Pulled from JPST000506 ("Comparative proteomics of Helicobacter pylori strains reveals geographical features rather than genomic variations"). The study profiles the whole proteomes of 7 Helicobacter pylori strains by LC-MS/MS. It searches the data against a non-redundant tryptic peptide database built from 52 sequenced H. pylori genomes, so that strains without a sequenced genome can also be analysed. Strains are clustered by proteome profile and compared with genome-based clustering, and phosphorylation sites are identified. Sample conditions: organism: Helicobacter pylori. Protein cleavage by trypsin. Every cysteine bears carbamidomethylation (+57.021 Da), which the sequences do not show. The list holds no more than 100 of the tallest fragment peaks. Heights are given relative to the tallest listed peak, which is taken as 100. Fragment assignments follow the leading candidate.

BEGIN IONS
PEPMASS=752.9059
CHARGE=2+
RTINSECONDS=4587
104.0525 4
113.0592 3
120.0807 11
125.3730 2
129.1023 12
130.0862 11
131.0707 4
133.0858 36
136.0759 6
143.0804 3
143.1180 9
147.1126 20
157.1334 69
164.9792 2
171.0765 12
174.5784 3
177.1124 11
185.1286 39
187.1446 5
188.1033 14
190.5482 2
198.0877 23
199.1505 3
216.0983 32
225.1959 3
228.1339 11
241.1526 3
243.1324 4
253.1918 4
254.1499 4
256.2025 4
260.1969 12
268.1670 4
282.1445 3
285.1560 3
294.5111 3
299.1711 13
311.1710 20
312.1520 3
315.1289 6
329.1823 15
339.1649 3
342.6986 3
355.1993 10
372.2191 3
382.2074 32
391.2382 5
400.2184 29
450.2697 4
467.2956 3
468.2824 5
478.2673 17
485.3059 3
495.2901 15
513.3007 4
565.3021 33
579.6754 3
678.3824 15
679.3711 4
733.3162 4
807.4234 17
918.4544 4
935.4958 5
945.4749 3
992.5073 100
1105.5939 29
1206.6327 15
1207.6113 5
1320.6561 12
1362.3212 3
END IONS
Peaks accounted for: [(147.1126, "y1 +K"), (260.1969, "y2 +L"), (391.2382, "y3 +M"), (478.2673, "y4 +S"), (565.3021, "y5 +S"), (678.3824, "y6 +I"), (807.4234, "y7 +E"), (935.4958, "y8 +Q"), (992.5073, "y9 +G"), (1105.5939, "y10 +L"), (1206.6327, "y11 +T"), (185.1286, "b2 +AL"), (299.1711, "b3 +N"), (400.2184, "b4 +T"), (513.3007, "b5 +L"), (129.1023, "y1-H2O"), (130.0862, "y1-NH3"), (918.4544, "y8-NH3"), (282.1445, "b3-NH3"), (382.2074, "b4-H2O"), (495.2901, "b5-H2O"), (157.1334, "a2"), (485.3059, "a5"), (188.1033, "int. NT-CO"), (198.0877, "int. NT-H2O"), (216.0983, "int. NT"), (228.1339, "int. LN"), (243.1324, "int. EI"), (311.1710, "int. LNT-H2O"), (315.1289, "int. GQE"), (329.1823, "int. LNT"), (104.0525, "imm(M)")]
Proposed sequence: ALNTLGQEISSMLK
Match probability: 99%
Modifications: none; Formula: C64H113N17O22S; Calculated monoisotopic mass: 1503.7967 Da; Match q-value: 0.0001